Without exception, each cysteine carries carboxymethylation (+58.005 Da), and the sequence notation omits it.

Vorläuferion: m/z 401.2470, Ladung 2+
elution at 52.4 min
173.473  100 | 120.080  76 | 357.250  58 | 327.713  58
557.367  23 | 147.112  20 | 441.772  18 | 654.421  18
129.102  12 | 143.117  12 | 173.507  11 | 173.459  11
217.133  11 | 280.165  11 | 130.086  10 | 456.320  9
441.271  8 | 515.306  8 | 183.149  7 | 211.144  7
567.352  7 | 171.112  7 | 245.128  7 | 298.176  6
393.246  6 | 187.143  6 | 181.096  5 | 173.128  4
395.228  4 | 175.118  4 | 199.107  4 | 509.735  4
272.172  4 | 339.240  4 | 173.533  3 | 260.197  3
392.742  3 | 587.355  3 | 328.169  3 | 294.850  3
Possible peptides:
1. FPTVPIK - 0.99
Elemental formula: C40H64N8O9
Explained intensity: 63%
Backbone bonds with an ion: 6 of 6
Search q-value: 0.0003
Neutral mass: 800.479 Da
Annotated peaks:
173.473  100 <n/a> | 120.080  76 <imm. F> | 357.250  58 <y3> | 327.713  58 <y6++>
557.367  23 <y5> | 147.112  20 <y1> | 441.772  18 <n/a> | 654.421  18 <y6>
129.102  12 <y1-H2O> | 143.117  12 <n/a> | 173.507  11 <n/a> | 173.459  11 <n/a>
217.133  11 <a2> | 280.165  11 <int. PTV-H2O> | 130.086  10 <y1-NH3> | 456.320  9 <y4>
441.271  8 <n/a> | 515.306  8 <n/a> | 183.149  7 <int. PI-CO> | 211.144  7 <int. PI>
567.352  7 <n/a> | 171.112  7 <int. PT-CO> | 245.128  7 <b2> | 298.176  6 <int. PTV>
393.246  6 <n/a> | 187.143  6 <n/a> | 181.096  5 <int. PT-H2O> | 173.128  4 <n/a>
395.228  4 <int. PTVP> | 175.118  4 <n/a> | 199.107  4 <int. PT> | 509.735  4 <n/a>
272.172  4 <n/a> | 339.240  4 <y3-H2O> | 173.533  3 <n/a> | 260.197  3 <y2>
392.742  3 <n/a> | 587.355  3 <n/a> | 328.169  3 <b3-H2O> | 294.850  3 <n/a>

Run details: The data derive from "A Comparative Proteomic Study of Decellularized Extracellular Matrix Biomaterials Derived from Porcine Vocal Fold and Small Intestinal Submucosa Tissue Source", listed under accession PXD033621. Origin (species): Sus scrofa. Recorded for this sample: material: vocal fold; treatment: native (not decellularized). The enzyme used for digestion was trypsin. The experiment used Orbitrap Fusion as its mass spectrometer.